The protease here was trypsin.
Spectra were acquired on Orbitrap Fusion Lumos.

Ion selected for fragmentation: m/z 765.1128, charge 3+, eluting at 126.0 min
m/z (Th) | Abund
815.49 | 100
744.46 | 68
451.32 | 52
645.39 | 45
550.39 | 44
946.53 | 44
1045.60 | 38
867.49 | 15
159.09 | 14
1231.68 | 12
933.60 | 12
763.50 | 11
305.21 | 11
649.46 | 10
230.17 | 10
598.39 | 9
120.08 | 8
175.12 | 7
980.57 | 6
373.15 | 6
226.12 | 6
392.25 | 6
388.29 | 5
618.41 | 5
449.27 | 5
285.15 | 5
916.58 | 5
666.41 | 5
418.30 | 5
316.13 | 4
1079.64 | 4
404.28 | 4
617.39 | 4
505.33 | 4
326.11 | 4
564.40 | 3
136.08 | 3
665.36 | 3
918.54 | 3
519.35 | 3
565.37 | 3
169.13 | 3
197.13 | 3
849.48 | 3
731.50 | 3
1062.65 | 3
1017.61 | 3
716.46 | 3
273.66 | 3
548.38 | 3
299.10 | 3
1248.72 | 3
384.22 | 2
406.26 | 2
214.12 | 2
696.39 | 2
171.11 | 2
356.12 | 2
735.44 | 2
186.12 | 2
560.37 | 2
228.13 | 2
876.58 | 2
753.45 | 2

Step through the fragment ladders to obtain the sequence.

A precursor at m/z 765.1128 with charge 3+ means a neutral mass of 2292.317 Da.

We read the y series from the C-terminus, starting from water plus a proton (19.018):
y1 451.32: +432.30 = K(+304.21)
y2 550.39: +99.07 = V
y3 649.46: +99.07 = V
y4 763.50: +114.04 = N
y5 876.58: +113.08 = L/I
y6 933.60: +57.02 = G
y7 1062.65: +129.05 = E
y8 1248.72: +186.07 = W
Remaining mass between the last y ion and MH+: 1044.60 = unidentified residues

For the b series, read from the N-terminus and start from a proton (1.007):
b1 392.25: +391.24 = S with the terminal +304.21
b2 449.27: +57.02 = G
b4 645.39: +196.12 = a gap, perhaps P + V
b5 744.46: +99.07 = V
b6 815.49: +71.03 = A
b7 946.53: +131.04 = M
b8 1045.60: +99.07 = V
b9 1231.68: +186.08 = W

So far the sequence reads (tmtpro)-SG<196.12>VAMVWEGLNVVK(tmtpro), with masses in place of the unread parts. L is written for L/I.

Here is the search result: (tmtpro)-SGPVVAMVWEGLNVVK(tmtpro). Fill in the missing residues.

PV accounts for the 196.12 gap (calc. 196.121).
Calculated mass 2292.316 Da; observed 2292.317 Da.

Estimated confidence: 0.99
Ion assignments: 159.09 = immonium W | 169.13 = internal PV-CO | 171.11 = internal VA | 186.12 = internal NV-CO | 197.13 = internal PV | 214.12 = internal NV | 228.13 = internal LN | 285.15 = internal GLN | 305.21 = cleaved tag | 316.13 = internal WE | 373.15 = internal WEG | 384.22 = internal GLNV | 392.25 = b_1 | 449.27 = b_2 | 451.32 = y_1 | 550.39 = y_2 | 617.39 = a_4 | 645.39 = b_4 | 649.46 = y_3 | 716.46 = a_5 | 744.46 = b_5 | 763.50 = y_4 | 815.49 = b_6 | 876.58 = y_5 | 916.58 = y_6-NH3 | 918.54 = a_7 | 933.60 = y_6 | 946.53 = b_7 | 1017.61 = a_8 | 1045.60 = b_8 | 1062.65 = y_7 | 1231.68 = b_9 | 1248.72 = y_8